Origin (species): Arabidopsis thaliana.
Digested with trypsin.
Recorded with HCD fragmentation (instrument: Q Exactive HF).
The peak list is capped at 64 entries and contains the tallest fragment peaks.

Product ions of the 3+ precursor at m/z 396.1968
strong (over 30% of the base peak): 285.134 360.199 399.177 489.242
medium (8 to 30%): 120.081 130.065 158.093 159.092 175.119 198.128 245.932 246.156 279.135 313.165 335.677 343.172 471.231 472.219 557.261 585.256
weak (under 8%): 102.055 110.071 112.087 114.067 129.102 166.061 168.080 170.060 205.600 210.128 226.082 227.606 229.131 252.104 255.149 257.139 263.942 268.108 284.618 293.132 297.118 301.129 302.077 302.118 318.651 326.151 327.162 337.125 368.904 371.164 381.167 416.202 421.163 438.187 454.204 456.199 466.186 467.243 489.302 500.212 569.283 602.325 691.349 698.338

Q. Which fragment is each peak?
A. 102.055 (imm(E)), 110.071 (imm(H)), 112.087 (imm(R-NH3)), 120.081 (imm(F)), 158.093 (y1-NH3+), 159.092 (imm(W)), 175.119 (y1+), 229.131 (y2-NH3+), 246.156 (y2+), 257.139 (a2+), 284.618 (b4-NH3++), 285.134 (b2+), 293.132 (b4++), 301.129 (int(NW)), 343.172 (y3-NH3+), 360.199 (y3+), 381.167 (b3-H2O+), 399.177 (b3+), 438.187 (int(HNW)), 471.231 (y4-H2O+), 472.219 (y4-NH3+), 489.242 (y4+), 557.261 (a4+), 585.256 (b4+), 602.325 (y5+), 698.338 (b5+)

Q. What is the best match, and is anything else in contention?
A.
1. FHNWLENAR - 0.99

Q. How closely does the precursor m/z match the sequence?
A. By calculation the m/z is 396.1966, which means an error of +0.5 ppm.

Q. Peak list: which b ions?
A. b2, b3, b4 and b5.

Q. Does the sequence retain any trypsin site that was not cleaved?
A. None were missed.

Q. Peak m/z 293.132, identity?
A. m/z 293.132 is due to b4++, that is, the first 4 residues (FHNW), charge 2+.